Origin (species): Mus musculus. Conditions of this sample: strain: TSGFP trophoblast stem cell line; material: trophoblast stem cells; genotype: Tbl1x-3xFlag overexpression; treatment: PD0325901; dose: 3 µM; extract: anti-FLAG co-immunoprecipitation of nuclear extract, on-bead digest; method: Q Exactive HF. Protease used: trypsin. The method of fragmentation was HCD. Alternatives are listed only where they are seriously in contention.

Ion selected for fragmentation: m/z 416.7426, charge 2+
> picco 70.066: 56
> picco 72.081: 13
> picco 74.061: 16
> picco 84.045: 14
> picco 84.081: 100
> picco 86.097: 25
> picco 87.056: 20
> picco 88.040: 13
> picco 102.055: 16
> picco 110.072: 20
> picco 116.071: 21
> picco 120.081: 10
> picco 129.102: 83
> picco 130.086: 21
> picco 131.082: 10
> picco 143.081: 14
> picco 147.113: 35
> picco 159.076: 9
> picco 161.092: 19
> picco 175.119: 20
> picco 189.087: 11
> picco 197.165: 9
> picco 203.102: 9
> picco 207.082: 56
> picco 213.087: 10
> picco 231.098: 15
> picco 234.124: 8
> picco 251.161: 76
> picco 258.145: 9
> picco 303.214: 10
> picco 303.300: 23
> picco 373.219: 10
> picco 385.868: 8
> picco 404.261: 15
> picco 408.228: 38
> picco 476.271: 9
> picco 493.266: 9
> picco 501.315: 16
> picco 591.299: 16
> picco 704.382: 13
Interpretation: KLDLSEK
Confidence in the match: 98%
PTMs: none | Elemental formula: C36H65N9O13 | Theoretical neutral mass: 831.4702 Da | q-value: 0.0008 | Protein: RecQ-mediated genome instability protein 1 (Rmi1, Q9D4G9) | Position in protein: 439-445 | Species: Mus musculus | Observed mass: 831.471 Da | Order taken from the database: L4-E6
Identified fragments: immonium E-H2O at 84.045 | immonium K-NH3 at 84.081 | immonium L/I at 86.097 | immonium D at 88.040 | immonium E at 102.055 | y1-H2O at 129.102 | y1-NH3 at 130.086 | y1 at 147.113 | y2-H2O at 258.145 | precursor-NH3²⁺ at 408.228 | y4 at 476.271 | y5 at 591.299 | y6 at 704.382